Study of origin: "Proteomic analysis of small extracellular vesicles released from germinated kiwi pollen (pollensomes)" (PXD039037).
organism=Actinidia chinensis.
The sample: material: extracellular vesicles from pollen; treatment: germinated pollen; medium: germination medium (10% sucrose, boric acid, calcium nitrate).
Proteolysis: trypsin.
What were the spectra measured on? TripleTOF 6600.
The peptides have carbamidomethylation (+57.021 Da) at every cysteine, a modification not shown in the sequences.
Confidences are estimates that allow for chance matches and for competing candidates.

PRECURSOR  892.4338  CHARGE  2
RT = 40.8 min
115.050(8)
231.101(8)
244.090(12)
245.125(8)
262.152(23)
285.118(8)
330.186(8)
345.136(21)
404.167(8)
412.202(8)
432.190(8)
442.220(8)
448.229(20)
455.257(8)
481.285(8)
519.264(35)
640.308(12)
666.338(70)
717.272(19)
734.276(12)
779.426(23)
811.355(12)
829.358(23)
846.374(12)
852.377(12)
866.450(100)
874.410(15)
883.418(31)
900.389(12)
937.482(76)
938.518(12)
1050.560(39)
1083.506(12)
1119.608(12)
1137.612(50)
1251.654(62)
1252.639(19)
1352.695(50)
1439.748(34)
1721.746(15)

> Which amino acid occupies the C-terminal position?
Arginine, i.e. R.

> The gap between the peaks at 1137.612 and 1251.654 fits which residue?
gap=114.042; residue=asparagine (N); residue mass=114.043

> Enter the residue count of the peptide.
17 amino acid residues.

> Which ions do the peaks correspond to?
866.450 y7
937.482 y8
666.338 y5
1251.654 y11
1137.612 y10
1352.695 y12
1050.560 y9
519.264 y4
1439.748 y13
883.418 prec-H2O++
262.152 y2
779.426 y6
829.358 b9-H2O
345.136 b4
448.229 y3
717.272 b8-NH3
244.090 b3
900.389 b10-H2O
1119.608 y10-H2O
115.050 b2
245.125 y2-NH3

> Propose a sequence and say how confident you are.
GGETSTNSIASIFAWSR (high, 99%)

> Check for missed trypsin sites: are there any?
None present.

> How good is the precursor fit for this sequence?
The calculated m/z equals 892.4341; accordingly, the error equals -0.4 ppm.

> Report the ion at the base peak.
m/z 866.450 is y7: the last 7 residues (SIFAWSR), charge 1+.